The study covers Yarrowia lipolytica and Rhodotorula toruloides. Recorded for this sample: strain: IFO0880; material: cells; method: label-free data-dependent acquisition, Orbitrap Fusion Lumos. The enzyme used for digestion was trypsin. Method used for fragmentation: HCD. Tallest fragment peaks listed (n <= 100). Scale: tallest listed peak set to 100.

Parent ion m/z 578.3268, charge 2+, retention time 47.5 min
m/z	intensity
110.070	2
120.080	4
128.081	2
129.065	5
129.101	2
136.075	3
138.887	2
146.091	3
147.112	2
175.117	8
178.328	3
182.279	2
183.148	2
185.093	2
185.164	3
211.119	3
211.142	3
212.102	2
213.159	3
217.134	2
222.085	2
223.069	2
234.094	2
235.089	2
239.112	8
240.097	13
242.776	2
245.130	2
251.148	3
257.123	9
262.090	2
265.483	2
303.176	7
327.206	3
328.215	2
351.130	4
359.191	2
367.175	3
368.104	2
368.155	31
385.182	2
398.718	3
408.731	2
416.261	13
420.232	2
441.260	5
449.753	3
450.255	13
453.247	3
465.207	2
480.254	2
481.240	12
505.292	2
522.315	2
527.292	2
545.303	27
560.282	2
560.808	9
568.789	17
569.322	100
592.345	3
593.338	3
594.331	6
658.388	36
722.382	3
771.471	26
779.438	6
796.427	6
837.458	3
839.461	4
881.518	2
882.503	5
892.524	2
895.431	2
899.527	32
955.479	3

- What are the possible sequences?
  {"QQQLLELQR": "99%"}

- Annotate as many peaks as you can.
  569.322 p-H2O^2; 658.388 y_5; 899.527 y_7; 368.155 b_3-NH3; 545.303 y_4; 771.471 y_6; 416.261 y_3; 240.097 b_2-NH3; 481.240 b_4-NH3; 257.123 b_2; 239.112 b_2-H2O; 175.117 y_1; 303.176 y_2; 441.260 y_7-H2O^2; 882.503 y_7-NH3; 593.338 b_5-H2O; 722.382 b_6-H2O; 367.175 b_3-H2O; 527.292 y_4-H2O; 385.182 b_3; 881.518 y_7-H2O; 505.292 y_8-H2O^2; 480.254 b_4-H2O